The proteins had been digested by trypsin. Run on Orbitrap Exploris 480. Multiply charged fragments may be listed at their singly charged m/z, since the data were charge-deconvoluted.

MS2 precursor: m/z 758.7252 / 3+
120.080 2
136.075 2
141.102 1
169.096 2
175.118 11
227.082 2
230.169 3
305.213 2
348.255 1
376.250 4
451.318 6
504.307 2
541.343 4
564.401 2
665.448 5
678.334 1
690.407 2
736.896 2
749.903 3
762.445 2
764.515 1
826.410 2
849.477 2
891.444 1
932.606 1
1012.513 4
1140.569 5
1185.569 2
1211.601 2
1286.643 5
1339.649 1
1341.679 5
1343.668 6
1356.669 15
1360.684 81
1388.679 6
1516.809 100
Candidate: FSQTFSTADDNQPAVTIK[TMTpro] (confidence 90%)
Theoretical neutral mass: 2273.1500 Da
Mass error: +1.6 ppm
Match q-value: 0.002
Observed mass: 2273.154 Da
Residues the ladder does not order: F1-Q12, P13-A14
Interpreted peaks:
120.080 2 Imm-F
136.075 2 n/a
141.102 1 n/a
169.096 2 n/a
175.118 11 n/a
227.082 2 n/a
230.169 3 n/a
305.213 2 tag ion
348.255 1 n/a
376.250 4 n/a
451.318 6 y(1)
504.307 2 n/a
541.343 4 n/a
564.401 2 y(2)
665.448 5 y(3)
678.334 1 n/a
690.407 2 n/a
736.896 2 n/a
749.903 3 n/a
762.445 2 n/a
764.515 1 y(4)
826.410 2 n/a
849.477 2 n/a
891.444 1 n/a
932.606 1 y(6)
1012.513 4 n/a
1140.569 5 n/a
1185.569 2 n/a
1211.601 2 n/a
1286.643 5 n/a
1339.649 1 n/a
1341.679 5 n/a
1343.668 6 n/a
1356.669 15 n/a
1360.684 81 n/a
1388.679 6 n/a
1516.809 100 n/a